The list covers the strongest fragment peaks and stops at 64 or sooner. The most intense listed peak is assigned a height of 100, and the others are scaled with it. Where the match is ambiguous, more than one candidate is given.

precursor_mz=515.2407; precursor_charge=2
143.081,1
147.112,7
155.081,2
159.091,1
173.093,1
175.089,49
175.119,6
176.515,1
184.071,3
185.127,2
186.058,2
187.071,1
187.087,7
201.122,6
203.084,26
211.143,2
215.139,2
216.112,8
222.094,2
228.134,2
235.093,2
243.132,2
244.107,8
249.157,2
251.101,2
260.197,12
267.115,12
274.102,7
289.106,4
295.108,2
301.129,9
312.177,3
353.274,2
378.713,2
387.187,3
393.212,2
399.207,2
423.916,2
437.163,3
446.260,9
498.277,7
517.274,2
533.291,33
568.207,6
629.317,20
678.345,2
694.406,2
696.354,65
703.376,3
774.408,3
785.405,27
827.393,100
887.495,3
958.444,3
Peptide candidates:
1) AMMYSGELK, 0.99
Mods: none | Elemental formula: C44H72N10O14S2 | Calculated mass: 1028.4671 Da | Error: -0.2 ppm | Matched intensity: 68% | Bonds covered: 6 of 8 | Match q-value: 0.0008 | Taxon: Homo sapiens | Neutral mass: 1028.467 Da | Stretches of unproven order: A1-M2, G6-E7
Labelled peaks: {"y1": 147.112, "a2": 175.089, "internal-GE": 187.071, "b2": 203.084, "internal-EL-CO": 215.139, "internal-EL": 243.132, "internal-YS": 251.101, "y2": 260.197, "internal-MY-CO": 267.115, "internal-SGE": 274.102, "internal-MY": 295.108, "internal-SGEL": 387.187, "internal-YSGE": 437.163, "y4": 446.260, "y5": 533.291, "y6-H2O": 678.345, "y6": 696.354, "y7": 827.393}

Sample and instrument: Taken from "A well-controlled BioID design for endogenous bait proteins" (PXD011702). Sample from Homo sapiens. Experimental condition: strain: HCT116; material: cells; treatment: doxorubicin and biotin; dose: doxorubicin 1 µM; biotin 50 µM; time: 24 h; medium: McCoy's 5A with dialyzed FBS; extract: streptavidin enrichment of biotinylated proteins. Digestion of the proteins employed trypsin. Which instrument? Q Exactive. Processing: isotope clusters collapsed and converted to charge 1; other peaks left as measured.